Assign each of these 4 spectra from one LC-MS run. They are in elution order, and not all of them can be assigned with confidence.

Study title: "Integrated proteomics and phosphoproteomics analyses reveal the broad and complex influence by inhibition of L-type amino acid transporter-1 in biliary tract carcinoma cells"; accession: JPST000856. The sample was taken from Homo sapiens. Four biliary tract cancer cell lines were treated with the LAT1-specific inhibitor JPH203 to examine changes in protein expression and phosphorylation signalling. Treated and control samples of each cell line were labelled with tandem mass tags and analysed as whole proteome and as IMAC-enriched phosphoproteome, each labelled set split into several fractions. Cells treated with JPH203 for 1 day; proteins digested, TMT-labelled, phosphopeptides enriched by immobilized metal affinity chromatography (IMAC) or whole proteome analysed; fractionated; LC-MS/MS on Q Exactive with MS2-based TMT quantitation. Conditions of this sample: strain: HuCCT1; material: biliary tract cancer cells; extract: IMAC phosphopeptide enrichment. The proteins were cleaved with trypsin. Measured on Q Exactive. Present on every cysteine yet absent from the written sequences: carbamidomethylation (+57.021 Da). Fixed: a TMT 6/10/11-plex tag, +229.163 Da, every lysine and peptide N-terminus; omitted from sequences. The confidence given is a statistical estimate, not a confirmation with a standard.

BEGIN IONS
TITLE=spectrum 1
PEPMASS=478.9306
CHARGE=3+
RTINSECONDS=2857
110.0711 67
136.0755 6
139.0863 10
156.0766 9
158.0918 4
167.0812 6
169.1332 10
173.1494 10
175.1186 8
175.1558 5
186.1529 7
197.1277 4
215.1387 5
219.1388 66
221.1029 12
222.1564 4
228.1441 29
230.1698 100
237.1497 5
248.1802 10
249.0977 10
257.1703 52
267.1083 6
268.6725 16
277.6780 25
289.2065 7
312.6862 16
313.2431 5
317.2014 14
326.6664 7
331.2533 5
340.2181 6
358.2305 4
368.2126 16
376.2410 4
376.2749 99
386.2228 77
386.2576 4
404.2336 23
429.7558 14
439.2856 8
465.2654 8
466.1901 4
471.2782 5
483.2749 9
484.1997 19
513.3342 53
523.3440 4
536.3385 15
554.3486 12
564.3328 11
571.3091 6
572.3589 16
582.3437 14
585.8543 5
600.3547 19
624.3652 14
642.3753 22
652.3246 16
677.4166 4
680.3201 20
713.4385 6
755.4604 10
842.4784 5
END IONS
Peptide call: unknown

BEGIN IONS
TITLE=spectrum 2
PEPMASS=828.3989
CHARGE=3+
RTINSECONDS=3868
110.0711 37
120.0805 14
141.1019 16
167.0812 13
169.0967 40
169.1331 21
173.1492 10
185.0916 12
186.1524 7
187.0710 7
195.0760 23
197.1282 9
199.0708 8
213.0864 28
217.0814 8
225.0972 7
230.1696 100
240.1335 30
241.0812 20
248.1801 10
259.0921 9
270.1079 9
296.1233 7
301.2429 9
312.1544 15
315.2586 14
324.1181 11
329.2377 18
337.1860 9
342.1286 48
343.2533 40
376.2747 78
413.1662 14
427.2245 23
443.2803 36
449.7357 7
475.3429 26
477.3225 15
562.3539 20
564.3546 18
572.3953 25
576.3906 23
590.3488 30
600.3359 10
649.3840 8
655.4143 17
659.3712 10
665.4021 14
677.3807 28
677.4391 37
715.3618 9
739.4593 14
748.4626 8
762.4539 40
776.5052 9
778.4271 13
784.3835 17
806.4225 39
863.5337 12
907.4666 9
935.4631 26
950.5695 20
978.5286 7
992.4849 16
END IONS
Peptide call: IPCDS[+79.9663]PQSDPVDTPTSTK - 0.98
Ion assignments: 376.27 -> y1 | 477.32 -> y2 | 564.35 -> y3 | 665.40 -> y4 | 762.45 -> y5 | 978.53 -> y7 | 343.25 -> b1 | 600.34 -> b3 | 715.36 -> b4 | 784.38 -> b5-H3PO4 | 315.26 -> a1 | 312.15 -> int(DPV) | 230.17 -> tag ion

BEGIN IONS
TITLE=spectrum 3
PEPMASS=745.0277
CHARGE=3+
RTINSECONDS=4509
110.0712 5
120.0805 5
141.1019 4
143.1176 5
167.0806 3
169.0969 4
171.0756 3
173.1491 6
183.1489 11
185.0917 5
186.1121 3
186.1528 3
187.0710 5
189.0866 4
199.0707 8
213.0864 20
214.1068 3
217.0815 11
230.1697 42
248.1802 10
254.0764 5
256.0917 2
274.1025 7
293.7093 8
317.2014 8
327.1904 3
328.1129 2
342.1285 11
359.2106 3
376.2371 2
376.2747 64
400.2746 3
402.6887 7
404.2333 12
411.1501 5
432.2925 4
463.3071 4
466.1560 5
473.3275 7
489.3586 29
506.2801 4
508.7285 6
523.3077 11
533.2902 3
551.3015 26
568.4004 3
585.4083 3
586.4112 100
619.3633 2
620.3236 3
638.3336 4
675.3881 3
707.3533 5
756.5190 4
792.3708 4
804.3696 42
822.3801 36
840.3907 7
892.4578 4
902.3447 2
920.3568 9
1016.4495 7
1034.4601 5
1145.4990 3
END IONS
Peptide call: SSFSS[+79.9663]DPDESEGIPLK - 0.90 or SSFS[+79.9663]SDPDESEGIPLK - 0.05
Ion assignments, assuming the first: 376.27 -> y1 | 489.36 -> y2 | 586.41 -> y3 | 293.71 -> y3^2 | 756.52 -> y5 | 317.20 -> b1 | 404.23 -> b2 | 551.30 -> b3 | 638.33 -> b4 | 920.36 -> b6 | 568.40 -> y3-H2O | 533.29 -> b3-H2O | 620.32 -> b4-H2O | 707.35 -> b5-H3PO4 | 822.38 -> b6-H3PO4 | 902.34 -> b6-H2O | 1034.46 -> b8-H3PO4 | 376.24 -> a2 | 523.31 -> a3 | 185.09 -> int(DP-CO) | 187.07 -> int(EG) | 189.09 -> int(ES-CO) | 199.07 -> int(ES-H2O) | 213.09 -> int(DP) | 217.08 -> int(ES) | 256.09 -> int(SEG-H2O) | 274.10 -> int(SEG) | 328.11 -> int(DPD) | 342.13 -> int(PDE) | 120.08 -> imm F | 230.17 -> tag ion

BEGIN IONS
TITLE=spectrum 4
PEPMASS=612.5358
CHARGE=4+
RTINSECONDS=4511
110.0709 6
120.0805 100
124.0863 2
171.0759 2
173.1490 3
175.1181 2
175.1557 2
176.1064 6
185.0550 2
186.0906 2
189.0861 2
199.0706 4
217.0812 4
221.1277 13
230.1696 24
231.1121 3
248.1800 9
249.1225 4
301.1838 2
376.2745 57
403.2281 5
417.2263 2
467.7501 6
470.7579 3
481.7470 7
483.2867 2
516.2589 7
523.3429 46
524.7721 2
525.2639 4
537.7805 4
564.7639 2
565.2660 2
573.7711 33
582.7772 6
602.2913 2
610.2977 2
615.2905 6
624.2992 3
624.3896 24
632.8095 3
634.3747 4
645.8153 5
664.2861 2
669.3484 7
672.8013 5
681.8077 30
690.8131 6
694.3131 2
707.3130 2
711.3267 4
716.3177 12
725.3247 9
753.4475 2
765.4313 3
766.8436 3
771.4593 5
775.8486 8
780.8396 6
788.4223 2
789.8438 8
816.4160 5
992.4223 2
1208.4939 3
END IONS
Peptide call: GGREGFES[+79.9663]DTDSEFTFK - 0.70 or GGREGFESDT[+79.9663]DSEFTFK - 0.25
Ion assignments, assuming the first: 376.27 -> y1 | 523.34 -> y2 | 624.39 -> y3 | 771.46 -> y4 | 417.23 -> b6^2 | 481.75 -> b7^2 | 753.45 -> y4-H2O | 483.29 -> b3-NH3 | 669.35 -> b5-NH3 | 816.42 -> b6-NH3 | 516.26 -> b8-H3PO4^2 | 573.77 -> b9-H3PO4^2 | 624.30 -> b10-H3PO4^2 | 681.81 -> b11-H3PO4^2 | 725.32 -> b12-H3PO4^2 | 789.84 -> b13-H3PO4^2 | 189.09 -> int(DT-CO) | 199.07 -> int(DT-H2O) | 217.08 -> int(DT) | 221.13 -> int(FT-CO) | 231.11 -> int(FT-H2O) | 249.12 -> int(FT) | 120.08 -> imm F | 230.17 -> tag ion